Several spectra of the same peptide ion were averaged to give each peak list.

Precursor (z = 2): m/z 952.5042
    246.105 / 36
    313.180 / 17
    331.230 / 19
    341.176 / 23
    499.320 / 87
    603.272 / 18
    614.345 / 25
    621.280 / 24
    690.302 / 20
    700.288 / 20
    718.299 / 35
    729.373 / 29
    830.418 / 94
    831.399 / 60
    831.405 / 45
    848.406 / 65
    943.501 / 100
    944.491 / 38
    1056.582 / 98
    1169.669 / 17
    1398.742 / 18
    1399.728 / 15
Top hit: SGTLFDNIIITDDPALAK, probability 99%
Modified residues: none | Chemical formula: C85H138N20O29 | Calculated mass: 1902.9939 Da | Intensity explained: 82% | Stretches of unproven order: S1-T3, L4-F5, P14-A15, L16-K18
Ion assignments: y9 at 943.501, y10 at 1056.582, y8 at 830.418, y5 at 499.320, b8 at 848.406, y9 isotope at 944.491, b3 at 246.105, b7-17 at 718.299, y7 at 729.373, y6 at 614.345, b6 at 621.280, b4-18 at 341.176, y3 at 331.230, y13 at 1398.742, b6-18 at 603.272, y11 at 1169.669, y13 isotope at 1399.728

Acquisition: Material from Zea mays was analysed. The technique used to fragment the peptides was CID.